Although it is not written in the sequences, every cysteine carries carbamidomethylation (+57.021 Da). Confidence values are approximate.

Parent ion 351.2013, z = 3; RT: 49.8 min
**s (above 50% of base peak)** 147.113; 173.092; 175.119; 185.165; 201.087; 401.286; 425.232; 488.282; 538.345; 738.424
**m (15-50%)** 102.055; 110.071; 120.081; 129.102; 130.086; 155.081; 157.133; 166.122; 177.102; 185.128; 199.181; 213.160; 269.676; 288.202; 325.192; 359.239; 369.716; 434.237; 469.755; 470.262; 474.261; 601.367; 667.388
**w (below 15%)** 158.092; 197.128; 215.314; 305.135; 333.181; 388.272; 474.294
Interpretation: LAEAEHLIR 99%
PTMs: none
Monoisotopic mass: 1050.5822 Da
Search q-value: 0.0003
Precursor neutral mass: 1050.582 Da
Order not shown by the fragments: none
Peaks accounted for: imm(E) (102.06) | imm(H) (110.07) | a2+ (157.13) | y1-NH3+ (158.09) | internal AE-CO (173.09) | y1+ (175.12) | b2+ (185.13) | internal AE (201.09) | y4++ (269.68) | y2+ (288.20) | y5-H2O++ (325.19) | y6++ (369.72) | y3+ (401.29) | y7-H2O++ (425.23) | y7++ (434.24) | y8++ (469.76) | y4+ (538.35) | y5+ (667.39) | y6+ (738.42)

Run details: Enzyme used for proteolysis: trypsin. For these measurements the instrument was Q Exactive HF.